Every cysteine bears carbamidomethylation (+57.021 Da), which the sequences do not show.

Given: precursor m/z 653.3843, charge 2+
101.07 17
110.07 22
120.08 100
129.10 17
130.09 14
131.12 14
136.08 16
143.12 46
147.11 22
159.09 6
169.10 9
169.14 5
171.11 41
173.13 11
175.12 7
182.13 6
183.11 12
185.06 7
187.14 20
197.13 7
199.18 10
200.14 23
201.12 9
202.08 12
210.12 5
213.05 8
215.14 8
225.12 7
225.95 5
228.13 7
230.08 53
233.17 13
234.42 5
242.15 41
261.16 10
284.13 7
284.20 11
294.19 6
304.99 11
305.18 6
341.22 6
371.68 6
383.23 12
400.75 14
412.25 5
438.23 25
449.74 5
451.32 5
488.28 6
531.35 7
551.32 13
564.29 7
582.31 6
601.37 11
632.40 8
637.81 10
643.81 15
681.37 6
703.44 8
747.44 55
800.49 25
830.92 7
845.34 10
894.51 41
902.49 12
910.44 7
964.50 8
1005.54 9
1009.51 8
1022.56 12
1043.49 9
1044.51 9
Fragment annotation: 101.07: imm Q | 120.08: imm F | 129.10: y1-H2O | 130.09: y1-NH3 | 143.12: a2 | 147.11: y1 | 171.11: b2 | 284.20: b3 | 294.19: y2 | 341.22: int VLQ | 412.25: b4 | 438.23: y4 | 551.32: y5 | 747.44: y7 | 894.51: y8 | 1005.54: y9-NH3 | 1022.56: y9
Putative IDs: {"AVLQFPVIGSFK": 0.99}
Chemical formula: C64H100N14O15; Matched intensity: 42%; Backbone bonds with an ion: 8 of 11; Observed mass: 1304.754 Da; Order taken from the database: A1-V2, P6-V7, G9-S10
Likely also present: DNVPFHTVVFPATLLGTK [z=3] - 230.08: b2 | 305.18: y3 | 531.35: y5 | 632.40: y6 | 703.44: y7 | 800.49: y8 | 910.44: b8 | 1009.51: b9

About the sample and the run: The proteins had been digested by trypsin. Fragment spectra were generated by HCD and measured on Q Exactive HF-X.